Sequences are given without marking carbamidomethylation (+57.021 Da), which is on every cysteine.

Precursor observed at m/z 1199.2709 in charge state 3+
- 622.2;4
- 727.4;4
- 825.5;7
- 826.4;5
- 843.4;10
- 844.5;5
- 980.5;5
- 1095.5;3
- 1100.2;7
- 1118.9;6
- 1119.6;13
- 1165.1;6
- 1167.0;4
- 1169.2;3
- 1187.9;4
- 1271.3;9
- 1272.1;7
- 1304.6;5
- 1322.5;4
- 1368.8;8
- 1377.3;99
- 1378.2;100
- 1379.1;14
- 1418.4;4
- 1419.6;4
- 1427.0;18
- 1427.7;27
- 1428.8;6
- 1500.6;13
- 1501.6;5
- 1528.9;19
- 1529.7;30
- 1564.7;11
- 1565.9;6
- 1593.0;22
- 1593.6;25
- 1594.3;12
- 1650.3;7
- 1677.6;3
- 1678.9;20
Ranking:
1) IQGIGAGFVPDTLNTGVYDEIIKVDNEDAFATGR - 90%
Chemical formula: C159H247N41O54
Theoretical neutral mass: 3594.7842 Da
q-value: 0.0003
Observed mass: 3594.791 Da
Stretches of unproven order: I1-G3, P10-D11, T12-I22, K23-V24, N26-D28, A29-R34
Peak labels:
- 622.2;4 <y6>
- 727.4;4 <b8-NH3>
- 825.5;7 <b9-H2O>
- 826.4;5 <?>
- 843.4;10 <b9>
- 844.5;5 <b9+i>
- 980.5;5 <y9>
- 1095.5;3 <y10>
- 1100.2;7 <y31^3>
- 1118.9;6 <?>
- 1119.6;13 <?>
- 1165.1;6 <?>
- 1167.0;4 <?>
- 1169.2;3 <?>
- 1187.9;4 <?>
- 1271.3;9 <y23^2>
- 1272.1;7 <?>
- 1304.6;5 <y12-H2O>
- 1322.5;4 <y12>
- 1368.8;8 <?>
- 1377.3;99 <y25^2>
- 1378.2;100 <?>
- 1379.1;14 <?>
- 1418.4;4 <?>
- 1419.6;4 <?>
- 1427.0;18 <y26^2>
- 1427.7;27 <?>
- 1428.8;6 <?>
- 1500.6;13 <y27^2>
- 1501.6;5 <?>
- 1528.9;19 <y28^2>
- 1529.7;30 <?>
- 1564.7;11 <y29^2>
- 1565.9;6 <?>
- 1593.0;22 <y30^2>
- 1593.6;25 <?>
- 1594.3;12 <?>
- 1650.3;7 <?>
- 1677.6;3 <?>
- 1678.9;20 <?>

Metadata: Species of origin: Eubacterium limosum. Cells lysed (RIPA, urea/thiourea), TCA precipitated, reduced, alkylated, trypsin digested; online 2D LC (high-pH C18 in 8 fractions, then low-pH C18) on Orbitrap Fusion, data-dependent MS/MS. Recorded for this sample: strain: ATCC 8486; genome: CP019962.1; material: cells; treatment: gamma-butyrobetaine as growth substrate; dose: 50 mM; medium: defined anaerobic low salt medium. Proteins were digested with trypsin. Measured on Orbitrap Fusion. Fragment m/z values are accurate only to about 0.5.